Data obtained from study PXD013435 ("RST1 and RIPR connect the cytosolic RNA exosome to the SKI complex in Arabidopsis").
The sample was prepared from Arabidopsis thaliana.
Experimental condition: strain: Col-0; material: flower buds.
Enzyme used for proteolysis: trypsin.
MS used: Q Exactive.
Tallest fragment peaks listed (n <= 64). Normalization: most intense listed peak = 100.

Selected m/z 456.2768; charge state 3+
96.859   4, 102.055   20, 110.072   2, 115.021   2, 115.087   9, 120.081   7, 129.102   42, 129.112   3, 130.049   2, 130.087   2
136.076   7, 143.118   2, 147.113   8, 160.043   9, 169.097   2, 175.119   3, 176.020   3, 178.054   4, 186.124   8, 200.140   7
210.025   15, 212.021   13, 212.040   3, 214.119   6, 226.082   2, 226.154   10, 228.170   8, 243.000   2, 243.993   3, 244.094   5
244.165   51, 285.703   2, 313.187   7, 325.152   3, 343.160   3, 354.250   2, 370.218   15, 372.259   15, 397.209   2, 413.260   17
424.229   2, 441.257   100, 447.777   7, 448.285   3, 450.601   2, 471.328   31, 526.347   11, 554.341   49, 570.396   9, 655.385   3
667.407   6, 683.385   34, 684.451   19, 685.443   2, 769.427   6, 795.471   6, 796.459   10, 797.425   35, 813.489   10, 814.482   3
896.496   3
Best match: RVNALENVVKPK - 99%
Intensity explained: 81%; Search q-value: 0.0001; Protein match: V-type proton ATPase subunit D (VHA-D, Q9XGM1)
Peak labels: imm(E) 102.055, b2-NH3++ 120.081, y1-H2O 129.102, a1 129.112, y1-NH3 130.087, y1 147.113, int VN-CO 186.124, int VN 214.119, int EN-H2O 226.082, y2-H2O 226.154, int VK 228.170, int EN 244.094, y2 244.165, y5++ 285.703, int NVV 313.187, int ENV-H2O 325.152, int ENV 343.160, y3-H2O 354.250, b3 370.218, y3 372.259, a4 413.260, b4-NH3 424.229, b4 441.257, prec-NH3+++ 450.601, y4 471.328, a5 526.347, b5 554.341, y5 570.396, a6 655.385, y6-NH3 667.407, b6 683.385, a7 769.427, y7-H2O 795.471, y7-NH3 796.459, b7 797.425, y7 813.489, b8 896.496